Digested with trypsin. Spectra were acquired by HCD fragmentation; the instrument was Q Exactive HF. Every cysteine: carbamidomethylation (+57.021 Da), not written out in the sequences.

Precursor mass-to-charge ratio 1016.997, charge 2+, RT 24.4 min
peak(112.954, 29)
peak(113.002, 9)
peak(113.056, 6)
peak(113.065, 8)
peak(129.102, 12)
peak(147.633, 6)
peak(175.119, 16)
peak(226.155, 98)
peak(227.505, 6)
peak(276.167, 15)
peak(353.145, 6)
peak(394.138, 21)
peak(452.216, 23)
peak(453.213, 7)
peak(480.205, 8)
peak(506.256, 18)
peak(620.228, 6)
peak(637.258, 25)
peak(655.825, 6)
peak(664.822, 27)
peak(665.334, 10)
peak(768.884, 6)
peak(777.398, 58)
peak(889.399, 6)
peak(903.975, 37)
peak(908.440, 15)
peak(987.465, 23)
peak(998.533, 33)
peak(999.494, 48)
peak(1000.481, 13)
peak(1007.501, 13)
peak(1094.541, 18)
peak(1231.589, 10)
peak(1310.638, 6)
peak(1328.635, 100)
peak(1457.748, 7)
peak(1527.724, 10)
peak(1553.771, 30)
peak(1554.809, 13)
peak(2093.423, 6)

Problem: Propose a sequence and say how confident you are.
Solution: [Gln->pyro-Glu]-QDGPVPKPHSVSLSDTETR
ID confidence: 99%

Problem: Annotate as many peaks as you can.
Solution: y1 175.12; int. PK 226.16; y2 276.17; a5 452.22; b5 480.21; y4 506.26; y12-H2O++ 655.83; y12++ 664.82; y14-NH3++ 768.88; y14++ 777.40; y17++ 903.98; y8 908.44; y9 1007.50; y10 1094.54; y11 1231.59; y12-H2O 1310.64; y12 1328.64; b15 1527.72; y14 1553.77

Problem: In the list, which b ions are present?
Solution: b5 and b15.